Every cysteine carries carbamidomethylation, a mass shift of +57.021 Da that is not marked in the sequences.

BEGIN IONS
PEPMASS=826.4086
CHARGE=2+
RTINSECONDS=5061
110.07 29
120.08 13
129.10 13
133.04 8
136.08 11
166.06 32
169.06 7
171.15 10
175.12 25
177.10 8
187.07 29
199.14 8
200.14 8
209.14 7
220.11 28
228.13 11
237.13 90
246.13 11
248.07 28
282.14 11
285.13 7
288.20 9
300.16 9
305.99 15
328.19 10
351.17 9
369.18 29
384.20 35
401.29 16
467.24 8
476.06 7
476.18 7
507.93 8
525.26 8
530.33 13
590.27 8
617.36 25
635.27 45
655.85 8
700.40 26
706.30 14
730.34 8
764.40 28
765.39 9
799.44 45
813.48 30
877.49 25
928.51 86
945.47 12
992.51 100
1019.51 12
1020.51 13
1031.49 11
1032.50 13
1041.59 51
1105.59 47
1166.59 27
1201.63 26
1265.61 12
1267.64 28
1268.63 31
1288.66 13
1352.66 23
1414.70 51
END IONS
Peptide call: EGLSCIDLM[Oxidation]TDILR, probability 99%
Modifications: oxidation on M9
Elemental formula: C68H118N18O25S2
Share of listed intensity explained: 46%
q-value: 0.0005
Protein: Putative pyruvate, phosphate dikinase regulatory protein (CD630_24110, Q181Z6)
Protein positions: 84-97
Protein's organism: Clostridioides difficile
Measured neutral mass: 1650.803 Da
Residues whose order the peaks leave open: E1-G2, T10-D11
Peak labels:
133.04	immonium C(cam)
169.06	b2-H2O
175.12	y1
187.07	b2
282.14	b3-H2O
288.20	y2
300.16	b3
369.18	b4-H2O
401.29	y3
476.18	int(SCID)
617.36	y5
700.40	y6-CH4SO
764.40	y6
813.48	y7-CH4SO
877.49	y7
928.51	y8-CH4SO
992.51	y8
1041.59	y9-CH4SO
1105.59	y9
1201.63	y10-CH4SO
1265.61	y10
1288.66	y11-CH4SO
1352.66	y11

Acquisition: The biological source of the sample is Clostridioides difficile 630. Proteins were digested with trypsin. Recorded with HCD fragmentation (instrument: Q Exactive HF).